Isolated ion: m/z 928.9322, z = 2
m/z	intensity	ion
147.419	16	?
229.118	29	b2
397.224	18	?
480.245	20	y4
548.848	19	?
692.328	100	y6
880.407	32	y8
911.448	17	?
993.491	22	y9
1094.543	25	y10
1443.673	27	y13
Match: LDANGEYTLSTPN(deam)GEFK - 0.90
Calculated monoisotopic mass: 1855.8476 Da
Share of listed intensity explained: 79%
Bond coverage: 7 of 16
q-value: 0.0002
From protein: Glycine--tRNA ligase (LOC113494610, A0A7E5VKI3)
Location: 530-546
Measured neutral mass: 1855.850 Da

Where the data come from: Organisms in this study: Spodoptera frugiperda and Trichoplusia ni. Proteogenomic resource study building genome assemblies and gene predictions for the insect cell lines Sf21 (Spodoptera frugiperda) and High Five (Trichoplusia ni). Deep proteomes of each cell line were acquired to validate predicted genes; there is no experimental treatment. Recorded for this sample: strain: High Five; material: cells; extract: tryptic peptides, high pH reversed-phase prefractionated; method: MaxQuant Andromeda peak list, HCD FTMS. Proteolysis: trypsin. Where isotope peaks gave a fragment's charge, it was converted to its singly charged m/z.